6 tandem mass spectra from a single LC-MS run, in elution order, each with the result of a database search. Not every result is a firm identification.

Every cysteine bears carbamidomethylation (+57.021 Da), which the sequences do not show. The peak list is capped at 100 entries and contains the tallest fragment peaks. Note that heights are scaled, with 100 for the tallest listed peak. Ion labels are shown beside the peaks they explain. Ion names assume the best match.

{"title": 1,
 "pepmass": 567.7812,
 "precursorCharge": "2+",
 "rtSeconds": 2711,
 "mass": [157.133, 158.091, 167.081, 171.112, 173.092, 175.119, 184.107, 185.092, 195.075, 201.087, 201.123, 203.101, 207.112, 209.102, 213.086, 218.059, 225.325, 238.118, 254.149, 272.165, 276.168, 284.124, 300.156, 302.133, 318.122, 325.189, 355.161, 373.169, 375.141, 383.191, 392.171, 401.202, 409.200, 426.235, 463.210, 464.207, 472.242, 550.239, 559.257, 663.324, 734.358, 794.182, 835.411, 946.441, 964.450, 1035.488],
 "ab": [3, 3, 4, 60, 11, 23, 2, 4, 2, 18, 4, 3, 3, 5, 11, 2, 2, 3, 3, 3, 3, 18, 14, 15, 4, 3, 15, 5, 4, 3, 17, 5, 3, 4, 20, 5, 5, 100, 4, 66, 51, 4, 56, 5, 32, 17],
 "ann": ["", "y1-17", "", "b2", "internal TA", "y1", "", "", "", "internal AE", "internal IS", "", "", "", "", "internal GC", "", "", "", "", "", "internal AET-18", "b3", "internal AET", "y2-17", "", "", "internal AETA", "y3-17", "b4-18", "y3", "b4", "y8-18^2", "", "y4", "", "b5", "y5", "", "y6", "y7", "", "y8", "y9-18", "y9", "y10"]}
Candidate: VAETAISAGCR (confidence 99%)
Theoretical neutral mass: 1133.5499 Da | Precursor error: -1.8 ppm | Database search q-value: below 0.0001 | Protein match: Dipeptidase (SPO2829, Q5LPL9)

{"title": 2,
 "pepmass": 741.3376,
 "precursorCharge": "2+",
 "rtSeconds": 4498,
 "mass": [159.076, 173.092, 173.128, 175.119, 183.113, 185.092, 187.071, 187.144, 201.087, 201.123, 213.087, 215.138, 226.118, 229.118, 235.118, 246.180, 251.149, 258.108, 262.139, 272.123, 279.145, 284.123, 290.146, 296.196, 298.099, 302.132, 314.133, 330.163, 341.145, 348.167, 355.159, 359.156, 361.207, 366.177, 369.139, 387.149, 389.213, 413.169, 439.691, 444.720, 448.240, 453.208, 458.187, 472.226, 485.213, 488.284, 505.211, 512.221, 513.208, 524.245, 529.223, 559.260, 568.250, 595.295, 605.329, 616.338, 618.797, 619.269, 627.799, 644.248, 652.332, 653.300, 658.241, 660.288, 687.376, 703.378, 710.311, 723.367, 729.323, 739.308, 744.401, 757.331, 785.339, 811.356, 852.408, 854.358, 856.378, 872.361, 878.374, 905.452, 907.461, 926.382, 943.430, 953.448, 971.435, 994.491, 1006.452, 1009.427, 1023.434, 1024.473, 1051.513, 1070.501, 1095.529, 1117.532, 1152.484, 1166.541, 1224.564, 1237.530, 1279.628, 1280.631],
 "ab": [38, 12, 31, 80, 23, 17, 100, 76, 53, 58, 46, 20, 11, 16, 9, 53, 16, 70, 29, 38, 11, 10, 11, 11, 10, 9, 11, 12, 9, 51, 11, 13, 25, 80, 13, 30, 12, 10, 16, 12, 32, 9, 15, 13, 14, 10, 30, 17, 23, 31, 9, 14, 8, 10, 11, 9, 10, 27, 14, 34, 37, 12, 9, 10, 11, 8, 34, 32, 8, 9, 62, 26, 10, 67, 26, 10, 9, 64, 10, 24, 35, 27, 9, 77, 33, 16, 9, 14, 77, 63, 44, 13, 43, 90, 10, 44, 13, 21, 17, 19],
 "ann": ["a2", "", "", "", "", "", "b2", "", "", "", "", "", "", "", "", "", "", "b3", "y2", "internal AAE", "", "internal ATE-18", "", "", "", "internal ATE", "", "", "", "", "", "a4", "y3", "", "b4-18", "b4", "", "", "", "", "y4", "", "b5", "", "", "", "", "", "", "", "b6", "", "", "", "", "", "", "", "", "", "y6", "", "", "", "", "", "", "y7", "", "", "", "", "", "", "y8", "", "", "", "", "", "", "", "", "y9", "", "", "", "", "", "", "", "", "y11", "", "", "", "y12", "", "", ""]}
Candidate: DAAEAATEAGFSVDK (confidence 99%)
Theoretical neutral mass: 1480.6682 Da | Precursor error: -5.1 ppm | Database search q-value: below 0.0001 | Protein match: Large ribosomal subunit protein bL9 (rplI, Q5LR48)
Likely interfering peptide: VTLDGSYGAQVVDR [z=2] - 175.12 -> y1; 201.12 -> b2; 290.15 -> y2; 389.21 -> y3; 488.28 -> y4; 616.34 -> y5; 687.38 -> y6; 744.40 -> y7; 907.46 -> y8; 994.49 -> y9; 1051.51 -> y10; 1166.54 -> y11; 1279.63 -> y12

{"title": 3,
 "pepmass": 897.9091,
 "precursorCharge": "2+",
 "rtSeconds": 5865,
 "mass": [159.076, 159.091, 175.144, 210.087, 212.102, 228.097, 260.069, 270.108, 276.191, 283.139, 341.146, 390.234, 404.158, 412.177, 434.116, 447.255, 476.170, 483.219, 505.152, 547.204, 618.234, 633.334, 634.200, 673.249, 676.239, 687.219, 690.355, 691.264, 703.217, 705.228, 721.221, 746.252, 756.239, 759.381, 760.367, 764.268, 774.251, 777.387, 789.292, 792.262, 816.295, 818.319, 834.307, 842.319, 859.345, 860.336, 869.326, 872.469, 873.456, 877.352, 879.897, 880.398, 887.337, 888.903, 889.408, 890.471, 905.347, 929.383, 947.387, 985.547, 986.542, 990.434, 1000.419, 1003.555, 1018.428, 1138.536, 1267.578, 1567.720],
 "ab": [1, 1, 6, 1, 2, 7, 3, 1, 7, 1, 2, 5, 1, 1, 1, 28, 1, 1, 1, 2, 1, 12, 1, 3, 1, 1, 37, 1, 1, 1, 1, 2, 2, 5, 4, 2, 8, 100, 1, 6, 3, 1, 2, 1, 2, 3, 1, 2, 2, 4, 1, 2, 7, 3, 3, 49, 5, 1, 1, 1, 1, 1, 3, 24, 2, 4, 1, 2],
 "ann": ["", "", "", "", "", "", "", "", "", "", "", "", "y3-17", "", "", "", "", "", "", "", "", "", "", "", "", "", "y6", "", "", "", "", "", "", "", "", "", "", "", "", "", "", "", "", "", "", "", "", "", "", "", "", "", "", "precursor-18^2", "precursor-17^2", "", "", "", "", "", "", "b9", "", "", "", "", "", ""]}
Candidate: EIMATEDLSDVVADMR (confidence 60%); else anything else (confidence 40%)

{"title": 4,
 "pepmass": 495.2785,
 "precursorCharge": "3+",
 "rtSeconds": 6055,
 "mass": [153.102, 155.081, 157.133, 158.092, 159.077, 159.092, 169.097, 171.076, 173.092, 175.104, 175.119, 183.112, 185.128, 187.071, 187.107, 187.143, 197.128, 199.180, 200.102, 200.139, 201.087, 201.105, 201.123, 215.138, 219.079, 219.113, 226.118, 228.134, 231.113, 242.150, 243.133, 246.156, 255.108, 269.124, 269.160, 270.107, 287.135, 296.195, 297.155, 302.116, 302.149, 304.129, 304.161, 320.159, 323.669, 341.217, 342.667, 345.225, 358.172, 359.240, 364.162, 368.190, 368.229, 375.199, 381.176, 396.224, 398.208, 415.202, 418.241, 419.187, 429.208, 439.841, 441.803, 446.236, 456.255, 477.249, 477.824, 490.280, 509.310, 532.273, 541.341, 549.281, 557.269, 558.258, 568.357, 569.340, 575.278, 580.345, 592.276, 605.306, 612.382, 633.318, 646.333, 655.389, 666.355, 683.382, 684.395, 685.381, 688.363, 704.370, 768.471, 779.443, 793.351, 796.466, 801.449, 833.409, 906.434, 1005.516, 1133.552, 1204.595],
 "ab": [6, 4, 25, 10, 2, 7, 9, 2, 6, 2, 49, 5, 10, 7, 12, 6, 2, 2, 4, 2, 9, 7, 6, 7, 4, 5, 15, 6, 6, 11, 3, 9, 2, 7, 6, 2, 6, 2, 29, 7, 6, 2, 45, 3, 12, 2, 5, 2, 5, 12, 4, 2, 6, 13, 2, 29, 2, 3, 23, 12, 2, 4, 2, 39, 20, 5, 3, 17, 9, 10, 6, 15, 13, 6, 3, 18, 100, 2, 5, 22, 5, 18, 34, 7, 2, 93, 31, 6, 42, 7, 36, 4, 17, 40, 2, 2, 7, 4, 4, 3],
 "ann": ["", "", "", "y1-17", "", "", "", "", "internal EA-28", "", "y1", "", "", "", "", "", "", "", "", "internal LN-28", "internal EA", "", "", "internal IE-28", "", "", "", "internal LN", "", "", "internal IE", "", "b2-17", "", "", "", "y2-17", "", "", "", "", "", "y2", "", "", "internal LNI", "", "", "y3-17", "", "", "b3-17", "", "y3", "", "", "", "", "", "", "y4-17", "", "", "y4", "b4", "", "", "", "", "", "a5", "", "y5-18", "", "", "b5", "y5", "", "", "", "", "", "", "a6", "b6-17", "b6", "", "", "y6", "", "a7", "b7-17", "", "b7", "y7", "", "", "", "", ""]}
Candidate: DRLALNIIEAAER (confidence 99%)
Theoretical neutral mass: 1482.8154 Da | Precursor error: -1.2 ppm | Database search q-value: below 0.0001 | Protein match: Cysteine synthase B (cysK, Q5LR83)
Likely interfering peptide: ALPAGAVLCTLDER [z=3] - 185.13 -> b2; 419.19 -> y3; 532.27 -> y4; 580.35 -> b7; 633.32 -> y5; 793.35 -> y6; 906.43 -> y7; 1204.60 -> y11

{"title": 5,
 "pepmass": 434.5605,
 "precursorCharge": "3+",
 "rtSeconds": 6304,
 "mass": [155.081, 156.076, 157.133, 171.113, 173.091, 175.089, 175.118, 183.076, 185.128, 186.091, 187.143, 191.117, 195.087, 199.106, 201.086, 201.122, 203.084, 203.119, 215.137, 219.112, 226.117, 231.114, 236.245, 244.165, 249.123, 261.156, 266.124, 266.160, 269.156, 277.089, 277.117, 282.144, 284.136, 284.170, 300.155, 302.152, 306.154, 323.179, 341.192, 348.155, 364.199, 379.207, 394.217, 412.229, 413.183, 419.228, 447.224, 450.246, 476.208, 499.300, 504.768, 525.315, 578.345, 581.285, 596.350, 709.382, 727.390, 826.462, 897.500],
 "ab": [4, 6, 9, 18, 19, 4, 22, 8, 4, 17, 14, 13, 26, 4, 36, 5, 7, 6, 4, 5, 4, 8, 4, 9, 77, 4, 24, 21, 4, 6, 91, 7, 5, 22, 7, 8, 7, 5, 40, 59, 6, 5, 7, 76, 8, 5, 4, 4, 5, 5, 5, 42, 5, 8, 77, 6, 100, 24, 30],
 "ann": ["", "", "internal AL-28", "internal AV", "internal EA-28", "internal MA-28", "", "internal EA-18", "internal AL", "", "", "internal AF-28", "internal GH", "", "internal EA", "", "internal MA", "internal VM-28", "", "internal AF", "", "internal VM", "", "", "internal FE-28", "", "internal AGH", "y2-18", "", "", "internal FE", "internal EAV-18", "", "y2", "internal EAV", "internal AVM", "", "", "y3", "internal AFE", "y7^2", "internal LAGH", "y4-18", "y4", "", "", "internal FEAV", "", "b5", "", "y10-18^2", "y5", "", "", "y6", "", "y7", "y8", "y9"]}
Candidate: GAFEAVMALAGHK (confidence 99%)
Theoretical neutral mass: 1300.6598 Da | Precursor error: -0.1 ppm | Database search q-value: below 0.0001 | Protein match: Uncharacterized protein (SPO3114, Q5LNT9)

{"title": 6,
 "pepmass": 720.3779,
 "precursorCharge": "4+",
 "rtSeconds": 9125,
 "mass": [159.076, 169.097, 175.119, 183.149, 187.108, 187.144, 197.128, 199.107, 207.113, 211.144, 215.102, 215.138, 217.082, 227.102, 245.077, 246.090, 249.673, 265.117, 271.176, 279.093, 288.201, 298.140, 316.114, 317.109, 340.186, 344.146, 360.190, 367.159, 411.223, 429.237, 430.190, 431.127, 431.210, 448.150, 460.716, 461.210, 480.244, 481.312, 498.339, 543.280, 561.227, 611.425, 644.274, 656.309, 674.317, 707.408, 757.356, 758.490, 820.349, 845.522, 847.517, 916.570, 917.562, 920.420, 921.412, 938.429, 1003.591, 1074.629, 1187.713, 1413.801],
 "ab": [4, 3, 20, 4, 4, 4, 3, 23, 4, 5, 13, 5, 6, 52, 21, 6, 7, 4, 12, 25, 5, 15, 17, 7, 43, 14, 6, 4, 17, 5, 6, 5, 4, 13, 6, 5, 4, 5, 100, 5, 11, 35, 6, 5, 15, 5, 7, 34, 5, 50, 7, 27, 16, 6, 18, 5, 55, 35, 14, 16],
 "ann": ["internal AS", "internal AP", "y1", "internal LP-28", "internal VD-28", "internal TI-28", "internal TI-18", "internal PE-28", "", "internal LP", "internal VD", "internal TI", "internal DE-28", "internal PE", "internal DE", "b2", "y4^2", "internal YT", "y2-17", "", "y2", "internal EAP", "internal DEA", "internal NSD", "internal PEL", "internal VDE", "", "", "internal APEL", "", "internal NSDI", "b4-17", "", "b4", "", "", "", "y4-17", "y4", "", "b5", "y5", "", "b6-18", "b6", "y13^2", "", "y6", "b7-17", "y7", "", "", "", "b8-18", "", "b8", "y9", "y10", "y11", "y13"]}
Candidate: MNSDILYTIVDEAPELASASFLPIIR (confidence 99%)
Theoretical neutral mass: 2877.4834 Da | Precursor error: -0.3 ppm | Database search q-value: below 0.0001 | Protein match: Isocitrate dehydrogenase [NADP] (icd, Q5LKR6)

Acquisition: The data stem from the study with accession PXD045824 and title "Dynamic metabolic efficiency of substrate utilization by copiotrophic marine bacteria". Species listed for the study: Alteromonas macleodii and Ruegeria pomeroyi DSS-3. Experimental condition: strain: DSS-3; material: cells; medium: acetate. Peptides were produced with trypsin as the protease. The data come from Orbitrap Fusion.